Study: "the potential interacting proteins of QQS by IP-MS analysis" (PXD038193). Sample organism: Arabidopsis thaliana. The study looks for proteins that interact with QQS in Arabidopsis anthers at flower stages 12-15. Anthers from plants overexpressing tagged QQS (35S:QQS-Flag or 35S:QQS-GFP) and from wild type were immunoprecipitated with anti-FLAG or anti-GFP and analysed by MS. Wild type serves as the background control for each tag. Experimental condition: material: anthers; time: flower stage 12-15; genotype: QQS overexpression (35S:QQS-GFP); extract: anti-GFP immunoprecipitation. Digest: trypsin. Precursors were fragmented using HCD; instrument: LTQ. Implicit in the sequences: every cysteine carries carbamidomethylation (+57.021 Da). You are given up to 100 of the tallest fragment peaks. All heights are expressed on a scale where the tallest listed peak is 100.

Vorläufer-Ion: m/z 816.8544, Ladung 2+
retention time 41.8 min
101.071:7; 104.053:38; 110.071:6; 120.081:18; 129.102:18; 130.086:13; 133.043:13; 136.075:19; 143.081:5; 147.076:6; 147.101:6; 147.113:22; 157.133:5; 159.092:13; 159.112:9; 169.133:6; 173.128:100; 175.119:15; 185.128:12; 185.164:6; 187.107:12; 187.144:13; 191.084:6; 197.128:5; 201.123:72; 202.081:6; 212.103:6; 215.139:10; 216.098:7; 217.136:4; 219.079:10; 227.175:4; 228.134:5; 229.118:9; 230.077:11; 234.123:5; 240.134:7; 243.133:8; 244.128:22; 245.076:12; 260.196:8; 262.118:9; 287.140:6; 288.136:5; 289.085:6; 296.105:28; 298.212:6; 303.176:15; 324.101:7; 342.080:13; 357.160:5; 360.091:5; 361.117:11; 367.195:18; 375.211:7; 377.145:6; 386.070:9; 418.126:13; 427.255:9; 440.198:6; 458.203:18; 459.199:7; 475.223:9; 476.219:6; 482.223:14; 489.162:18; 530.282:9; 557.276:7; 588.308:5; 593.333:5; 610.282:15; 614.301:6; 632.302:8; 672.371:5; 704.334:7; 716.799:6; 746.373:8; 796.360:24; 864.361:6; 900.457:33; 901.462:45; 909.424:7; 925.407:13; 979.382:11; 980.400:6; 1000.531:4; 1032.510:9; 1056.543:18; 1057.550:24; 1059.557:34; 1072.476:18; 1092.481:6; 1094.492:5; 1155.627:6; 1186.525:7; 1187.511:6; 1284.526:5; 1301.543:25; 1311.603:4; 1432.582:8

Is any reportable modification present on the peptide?
No, there is none to report.

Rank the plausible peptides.
SLMDNFEWQDGYK, 0.99

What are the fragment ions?
101.071 = immonium Q, 104.053 = immonium M, 120.081 = immonium F, 129.102 = y1-H2O, 130.086 = y1-NH3, 136.075 = immonium Y, 147.113 = y1, 159.092 = immonium W, 173.128 = a2, 201.123 = b2, 361.117 = int. MDN, 367.195 = y3, 377.145 = int. DNF, 482.223 = y4, 610.282 = y5, 716.799 = y11^2, 796.360 = y6, 925.407 = y7, 1072.476 = y8, 1186.525 = y9, 1284.526 = y10-NH3, 1301.543 = y10, 1432.582 = y11

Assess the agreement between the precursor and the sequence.
Compared with the calculated m/z (816.8536), the error amounts to +1.0 ppm.

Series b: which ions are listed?
b2.